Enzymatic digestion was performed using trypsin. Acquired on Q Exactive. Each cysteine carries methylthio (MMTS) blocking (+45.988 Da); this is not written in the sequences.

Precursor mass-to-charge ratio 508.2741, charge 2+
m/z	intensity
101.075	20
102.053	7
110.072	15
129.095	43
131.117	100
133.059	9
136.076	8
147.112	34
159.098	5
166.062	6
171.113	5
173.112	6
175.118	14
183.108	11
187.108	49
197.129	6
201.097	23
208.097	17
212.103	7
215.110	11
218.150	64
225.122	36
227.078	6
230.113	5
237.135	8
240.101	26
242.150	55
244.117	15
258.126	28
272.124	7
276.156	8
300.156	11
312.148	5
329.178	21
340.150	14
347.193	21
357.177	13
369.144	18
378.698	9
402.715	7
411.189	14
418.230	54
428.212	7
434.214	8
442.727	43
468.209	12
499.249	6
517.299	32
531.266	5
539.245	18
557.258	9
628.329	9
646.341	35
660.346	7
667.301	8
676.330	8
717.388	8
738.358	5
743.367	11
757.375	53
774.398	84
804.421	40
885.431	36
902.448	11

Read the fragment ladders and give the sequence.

In neutral form, the 2+ precursor at m/z 508.2741 has a mass of 1014.534 Da.

From the C-terminus, the y series, with water plus one proton (19.018) as its origin:
y1 147.112: +128.094 = K
y2 218.150: +71.038 = A
y3 347.193: +129.043 = E
y4 418.230: +71.037 = A
y5 517.299: +99.069 = V
y6 646.341: +129.042 = E
y7 774.398: +128.057 = Q
Delta (MH+ - last y): 241.14 = possibly L/I + Q

The b series is read from the N-terminus and starts from a proton (1.007):
b2 242.150: +241.143 = possibly L/I + Q
b4 499.249: +257.099 = possibly A + W, or E + Q

Together the steps give [241.143 Da]QEVAEAK, with each open stretch written as its mass.

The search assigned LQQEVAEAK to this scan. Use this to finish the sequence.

LQ weighs 241.143, for the gap of 241.143.
Whole peptide: calculated 1014.535 Da, measured 1014.534.

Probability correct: 99%
Fragment annotation: 774.398 (y7), 218.150 (y2), 242.150 (b2), 418.230 (y4), 757.375 (y7-NH3), 442.727 (y8-H2O^2), 885.431 (y8-NH3), 225.122 (b2-NH3), 646.341 (y6), 147.112 (y1), 517.299 (y5), 329.178 (y3-H2O), 347.193 (y3), 357.177 (internal QEV), 300.156 (internal EVA), 628.329 (y6-H2O), 378.698 (y7-H2O^2), 428.212 (internal QEVA), 272.124 (internal AEA), 499.249 (b4), 171.113 (internal VA)